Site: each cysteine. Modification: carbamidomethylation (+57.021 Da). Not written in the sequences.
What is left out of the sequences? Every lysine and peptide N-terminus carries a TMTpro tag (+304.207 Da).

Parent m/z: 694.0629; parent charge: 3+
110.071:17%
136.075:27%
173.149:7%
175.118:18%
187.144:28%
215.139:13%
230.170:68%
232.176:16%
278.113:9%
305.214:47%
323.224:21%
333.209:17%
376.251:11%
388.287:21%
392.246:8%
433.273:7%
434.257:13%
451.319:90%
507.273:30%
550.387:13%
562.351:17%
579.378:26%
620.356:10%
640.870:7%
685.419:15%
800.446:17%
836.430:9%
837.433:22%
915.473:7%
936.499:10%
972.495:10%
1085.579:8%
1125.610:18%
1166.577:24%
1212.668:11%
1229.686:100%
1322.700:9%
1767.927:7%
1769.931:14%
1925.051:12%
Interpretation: EKELGN[+0.9840]DAYK, probability 99%
Mods: deamidation on N6
Molecular formula: C74[13C]21H153N15[15N]6O29
Theoretical neutral mass: 2079.1670 Da
Explained intensity: 29%
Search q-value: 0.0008
From protein: Stress-induced-phosphoprotein 1 (Stip1, Q60864)
Position in protein: 228-237
Stretches of unproven order: K2-E3, A8-Y9
Annotation: [(451.319, "y1"), (685.419, "y3"), (800.446, "y4"), (915.473, "y5"), (972.495, "y6"), (1085.579, "y7"), (434.257, "b1"), (640.870, "b6^2+"), (136.075, "immonium Y"), (305.214, "intact tag")]

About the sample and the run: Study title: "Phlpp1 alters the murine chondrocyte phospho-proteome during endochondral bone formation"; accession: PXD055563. Sample origin: Mus musculus. Conditions of this sample: material: chondrocytes; extract: total protein (unenriched); fraction: 11. The proteins were cleaved with trypsin. The data come from Orbitrap Fusion Lumos.